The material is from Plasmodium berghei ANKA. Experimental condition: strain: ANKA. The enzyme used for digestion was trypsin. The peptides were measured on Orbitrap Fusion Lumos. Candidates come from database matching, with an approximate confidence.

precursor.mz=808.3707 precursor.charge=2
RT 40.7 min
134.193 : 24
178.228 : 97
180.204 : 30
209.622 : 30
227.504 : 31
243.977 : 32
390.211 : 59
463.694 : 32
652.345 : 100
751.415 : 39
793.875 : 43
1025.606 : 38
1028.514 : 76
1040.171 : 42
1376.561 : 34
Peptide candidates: {"ETNNENYVYVTNR": "high"}
Error: -0.4 ppm | Matched intensity: 39% | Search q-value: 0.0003 | Neutral mass: 1614.727 Da | Residues whose order the peaks leave open: E1-E5, N6-Y7, Y9-V10, T11-R13
Annotated peaks:
134.193 : 24 = unknown
178.228 : 97 = unknown
180.204 : 30 = unknown
209.622 : 30 = unknown
227.504 : 31 = unknown
243.977 : 32 = unknown
390.211 : 59 = y3+
463.694 : 32 = unknown
652.345 : 100 = y5+
751.415 : 39 = y6+
793.875 : 43 = unknown
1025.606 : 38 = unknown
1028.514 : 76 = y8+
1040.171 : 42 = unknown
1376.561 : 34 = unknown